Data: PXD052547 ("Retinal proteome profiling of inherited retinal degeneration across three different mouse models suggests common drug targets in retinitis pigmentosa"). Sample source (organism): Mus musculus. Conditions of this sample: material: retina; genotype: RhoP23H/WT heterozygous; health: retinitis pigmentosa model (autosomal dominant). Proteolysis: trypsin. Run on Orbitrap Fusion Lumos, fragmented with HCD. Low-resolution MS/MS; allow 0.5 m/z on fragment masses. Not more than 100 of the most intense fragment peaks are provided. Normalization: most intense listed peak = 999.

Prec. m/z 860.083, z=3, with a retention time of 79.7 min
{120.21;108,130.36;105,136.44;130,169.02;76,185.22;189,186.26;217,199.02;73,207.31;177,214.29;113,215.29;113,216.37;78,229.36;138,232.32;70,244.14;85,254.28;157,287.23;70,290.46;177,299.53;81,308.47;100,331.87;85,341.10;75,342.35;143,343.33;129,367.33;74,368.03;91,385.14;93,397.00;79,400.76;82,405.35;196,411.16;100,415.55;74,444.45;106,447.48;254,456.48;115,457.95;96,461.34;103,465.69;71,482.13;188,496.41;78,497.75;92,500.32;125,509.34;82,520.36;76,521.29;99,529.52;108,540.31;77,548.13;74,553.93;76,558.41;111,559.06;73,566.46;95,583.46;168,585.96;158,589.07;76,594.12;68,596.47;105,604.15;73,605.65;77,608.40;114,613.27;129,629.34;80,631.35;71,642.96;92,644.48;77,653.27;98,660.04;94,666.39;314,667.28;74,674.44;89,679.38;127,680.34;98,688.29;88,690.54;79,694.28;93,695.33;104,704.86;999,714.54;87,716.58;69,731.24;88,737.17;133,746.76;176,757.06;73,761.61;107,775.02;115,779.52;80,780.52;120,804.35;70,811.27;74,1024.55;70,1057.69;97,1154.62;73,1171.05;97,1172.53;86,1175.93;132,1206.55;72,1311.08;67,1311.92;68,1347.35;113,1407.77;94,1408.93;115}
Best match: NVNTALNTTQIPSSIEDIFN(deam)DDR, 0.98
Calculated mass: 2577.2195 Da | Share of listed intensity explained: 26% | Bond coverage: 9 of 22 | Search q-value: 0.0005 | Source protein: NEDD8-activating enzyme E1 regulatory subunit (Nae1, Q8VBW6) | Protein positions: 271-293 | Precursor neutral mass: 2577.227 Da | Order not shown by the fragments: N1-V2, N3-A5, L6-Q10, P12-I15, E16-D17, I18-F19, D22-R23
Peak identities: y2 290.46 | y3 405.35 | y4 520.36 | y6 780.52 | y8 1024.55 | y12 1408.93 | y12^2 704.86 | y13^2 761.61 | b2 214.29 | b5 500.32 | b10 1057.69 | b11^2 585.96 | b6-17 596.47 | a2 186.26 | b6 or y10^2 613.27 | immonium F 120.21